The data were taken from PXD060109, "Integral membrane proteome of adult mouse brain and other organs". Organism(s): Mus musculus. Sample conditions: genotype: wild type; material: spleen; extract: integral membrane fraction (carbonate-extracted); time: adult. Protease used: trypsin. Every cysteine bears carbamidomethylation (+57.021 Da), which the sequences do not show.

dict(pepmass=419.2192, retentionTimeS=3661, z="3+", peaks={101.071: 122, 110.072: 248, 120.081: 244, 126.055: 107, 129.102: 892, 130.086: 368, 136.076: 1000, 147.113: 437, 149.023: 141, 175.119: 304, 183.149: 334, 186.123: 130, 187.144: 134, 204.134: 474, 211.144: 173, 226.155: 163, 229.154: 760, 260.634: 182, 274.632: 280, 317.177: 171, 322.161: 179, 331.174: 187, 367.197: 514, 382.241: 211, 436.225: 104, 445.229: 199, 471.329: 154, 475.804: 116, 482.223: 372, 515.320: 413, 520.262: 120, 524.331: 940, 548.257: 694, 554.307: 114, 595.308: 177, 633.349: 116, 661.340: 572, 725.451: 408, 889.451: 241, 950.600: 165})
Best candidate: (+27.99)-HRPELIDYGK
Assignment confidence: likely, 75%
Runners-up: other (unlikely, 25%)
Fragment matches: imm(H) = 110.072; y1-H2O = 129.102; y1-NH3 = 130.086; imm(Y) = 136.076; y1 = 147.113; y2-H2O = 186.123; y2 = 204.134; b4^2 = 274.632; b2 = 322.161; b5^2 = 331.174; y3 = 367.197; b7-H2O^2 = 436.225; b7^2 = 445.229; y4 = 482.223; a4 = 520.262; b4 = 548.257; y5 = 595.308; a5 = 633.349; b5 = 661.340; b7 = 889.451